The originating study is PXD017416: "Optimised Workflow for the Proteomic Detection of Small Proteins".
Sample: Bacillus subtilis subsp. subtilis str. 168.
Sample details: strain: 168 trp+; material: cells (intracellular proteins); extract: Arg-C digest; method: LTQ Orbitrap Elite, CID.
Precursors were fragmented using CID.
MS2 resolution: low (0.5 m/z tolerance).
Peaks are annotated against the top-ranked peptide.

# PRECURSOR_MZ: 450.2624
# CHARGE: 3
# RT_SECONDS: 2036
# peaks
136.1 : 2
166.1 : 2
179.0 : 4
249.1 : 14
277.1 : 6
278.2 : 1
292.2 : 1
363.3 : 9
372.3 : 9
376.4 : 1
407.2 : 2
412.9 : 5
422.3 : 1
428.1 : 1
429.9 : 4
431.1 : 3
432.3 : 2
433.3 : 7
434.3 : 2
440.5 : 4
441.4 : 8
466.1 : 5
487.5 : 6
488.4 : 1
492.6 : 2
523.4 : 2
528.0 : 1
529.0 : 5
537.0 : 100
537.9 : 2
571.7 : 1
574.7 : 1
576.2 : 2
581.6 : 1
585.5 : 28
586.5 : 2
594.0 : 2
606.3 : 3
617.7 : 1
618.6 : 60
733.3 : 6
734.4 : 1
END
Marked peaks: {"y6^2": 372.3, "y7^2": 429.9, "y8^2": 487.5, "y9^2": 537.0, "y10^2": 618.6, "b2": 277.1, "b5": 606.3, "y6-18^2": 363.3, "a2": 249.1, "imm Y": 136.1}
Candidate: IYVDDEKIILK 0.99
Modified residues: none
Elemental formula: C63H105N13O19
Theoretical neutral mass: 1347.7650 Da
Matched intensity: 66%
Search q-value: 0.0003
Taxon: Bacillus subtilis
Precursor neutral mass: 1347.765 Da
Termini: one end was not made by the enzyme